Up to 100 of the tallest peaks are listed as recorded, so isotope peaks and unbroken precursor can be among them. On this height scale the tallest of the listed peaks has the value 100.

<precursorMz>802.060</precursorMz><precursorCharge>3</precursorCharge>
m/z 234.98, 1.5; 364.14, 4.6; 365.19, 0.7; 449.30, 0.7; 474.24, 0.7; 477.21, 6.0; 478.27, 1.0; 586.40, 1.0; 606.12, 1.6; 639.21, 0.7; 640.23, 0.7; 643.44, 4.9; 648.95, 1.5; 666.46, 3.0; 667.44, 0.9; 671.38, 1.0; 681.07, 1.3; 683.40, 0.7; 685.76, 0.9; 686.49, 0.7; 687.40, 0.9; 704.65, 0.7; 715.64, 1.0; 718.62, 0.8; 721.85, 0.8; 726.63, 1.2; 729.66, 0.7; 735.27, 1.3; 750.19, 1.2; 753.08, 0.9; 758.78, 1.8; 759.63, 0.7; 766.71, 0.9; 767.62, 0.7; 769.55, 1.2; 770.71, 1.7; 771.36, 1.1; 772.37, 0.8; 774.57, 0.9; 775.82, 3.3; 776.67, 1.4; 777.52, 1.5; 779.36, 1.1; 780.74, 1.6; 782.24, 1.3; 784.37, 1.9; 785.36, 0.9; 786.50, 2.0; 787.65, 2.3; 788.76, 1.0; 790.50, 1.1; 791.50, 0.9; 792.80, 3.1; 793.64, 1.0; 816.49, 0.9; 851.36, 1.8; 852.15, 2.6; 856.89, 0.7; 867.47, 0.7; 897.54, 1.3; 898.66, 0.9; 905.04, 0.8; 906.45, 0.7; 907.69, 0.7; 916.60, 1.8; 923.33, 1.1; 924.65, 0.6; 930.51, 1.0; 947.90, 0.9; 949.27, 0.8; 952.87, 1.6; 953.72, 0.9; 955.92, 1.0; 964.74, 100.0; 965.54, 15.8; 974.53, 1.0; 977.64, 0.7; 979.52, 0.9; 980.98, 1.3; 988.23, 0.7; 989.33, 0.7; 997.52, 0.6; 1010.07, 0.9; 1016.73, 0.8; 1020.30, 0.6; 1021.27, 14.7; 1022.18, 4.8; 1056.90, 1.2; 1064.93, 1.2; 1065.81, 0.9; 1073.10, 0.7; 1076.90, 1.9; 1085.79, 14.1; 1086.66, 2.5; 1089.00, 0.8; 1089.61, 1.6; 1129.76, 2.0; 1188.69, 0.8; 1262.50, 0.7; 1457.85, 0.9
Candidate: AYELPELPYAYDALEPH(+57.02)IDK
Posterior probability: 20%
Next best: AYELPELPYAYDALEPHID(+57.02)K (confidence 10%)
Precursor neutral mass: 2403.158 Da
Matched peaks, assuming the first:
666.46  y5
964.74  y16(2+)
643.44  y16(3+)
1021.27  y17(2+)
1085.79  y18(2+)
364.14  b3
477.21  b4
1129.76  b19(2+)
365.19  b3 M+1
478.27  b4 M+1
667.44  y5 M+1

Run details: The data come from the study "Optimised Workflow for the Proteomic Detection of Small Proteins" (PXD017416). The sample was sourced from Bacillus subtilis subsp. subtilis str. 168. Recorded for this sample: strain: 168 trp+; material: cells (intracellular proteins); extract: Lys-C digest; method: LTQ Orbitrap Elite, CID. The peptide ions were fragmented by CID. Fragment m/z values are accurate only to about 0.5.